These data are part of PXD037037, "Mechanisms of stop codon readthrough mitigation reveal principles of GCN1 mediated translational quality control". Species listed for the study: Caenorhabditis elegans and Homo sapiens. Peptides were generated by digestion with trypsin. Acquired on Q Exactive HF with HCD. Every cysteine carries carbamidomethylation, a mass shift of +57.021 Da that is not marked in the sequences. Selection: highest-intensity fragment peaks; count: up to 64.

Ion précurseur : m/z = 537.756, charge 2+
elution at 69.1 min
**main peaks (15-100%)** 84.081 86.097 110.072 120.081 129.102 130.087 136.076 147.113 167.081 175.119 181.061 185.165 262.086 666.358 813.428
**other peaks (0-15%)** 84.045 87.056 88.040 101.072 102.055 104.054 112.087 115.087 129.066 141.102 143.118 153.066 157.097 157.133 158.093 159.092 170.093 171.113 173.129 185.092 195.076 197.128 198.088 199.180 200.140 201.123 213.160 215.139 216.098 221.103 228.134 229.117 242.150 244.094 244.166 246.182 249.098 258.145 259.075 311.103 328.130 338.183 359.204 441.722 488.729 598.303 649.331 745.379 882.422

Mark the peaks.
84.045 is immonium Q-17; 86.097 is immonium L/I; 87.056 is a1; 101.072 is immonium Q; 104.054 is immonium M; 112.087 is immonium R-17; 120.081 is immonium F; 136.076 is immonium Y; 158.093 is y1-17; 175.119 is y1; 198.088 is b2-64; 262.086 is b2; 338.183 is y2; 649.331 is y5-17; 666.358 is y5; 813.428 is y6

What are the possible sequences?
NM(+15.99)FQSLYR
Estimated confidence: 95%